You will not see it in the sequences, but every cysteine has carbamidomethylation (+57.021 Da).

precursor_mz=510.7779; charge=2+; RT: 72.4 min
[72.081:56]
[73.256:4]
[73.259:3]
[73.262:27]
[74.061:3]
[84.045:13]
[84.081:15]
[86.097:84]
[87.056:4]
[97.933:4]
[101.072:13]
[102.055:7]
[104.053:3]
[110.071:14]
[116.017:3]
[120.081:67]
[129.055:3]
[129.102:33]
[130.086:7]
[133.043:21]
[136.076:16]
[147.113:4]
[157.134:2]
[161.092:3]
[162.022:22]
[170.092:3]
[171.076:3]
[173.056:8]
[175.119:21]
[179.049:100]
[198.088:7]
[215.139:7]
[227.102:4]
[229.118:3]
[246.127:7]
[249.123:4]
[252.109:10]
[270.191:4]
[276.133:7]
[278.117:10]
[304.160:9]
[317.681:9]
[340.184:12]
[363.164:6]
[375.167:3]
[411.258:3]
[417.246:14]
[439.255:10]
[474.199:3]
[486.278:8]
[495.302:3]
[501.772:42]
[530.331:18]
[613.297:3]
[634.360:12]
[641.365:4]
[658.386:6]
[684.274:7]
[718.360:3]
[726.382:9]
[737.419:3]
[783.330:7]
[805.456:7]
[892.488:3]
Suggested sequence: QSFQLLER
Match probability: 99%
Molecular formula: C45H73N13O14; Mass error: +1.2 ppm; Intensity explained: 39%; Backbone bonds with an ion: 7 of 7; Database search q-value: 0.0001; Organism: Nematostella vectensis; Residues whose order the peaks leave open: none
What each peak is: 175.119 -> y(1); 304.160 -> y(2); 417.246 -> y(3); 530.331 -> y(4); 658.386 -> y(5); 805.456 -> y(6); 892.488 -> y(7); 363.164 -> b(3); 641.365 -> y(5)-NH3; 198.088 -> b(2)-H2O; 474.199 -> b(4)-NH3; 101.072 -> a(1); 501.772 -> precursor-H2O²⁺; 84.045 -> imm. E-H2O; 86.097 -> imm. L/I; 102.055 -> imm. E; 120.081 -> imm. F

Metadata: Sample origin: Nematostella vectensis. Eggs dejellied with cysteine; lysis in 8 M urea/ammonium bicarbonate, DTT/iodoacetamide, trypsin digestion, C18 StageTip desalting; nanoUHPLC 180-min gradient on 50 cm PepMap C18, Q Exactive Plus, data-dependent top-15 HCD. Peptides were generated by digestion with trypsin. Peptides were fragmented with HCD.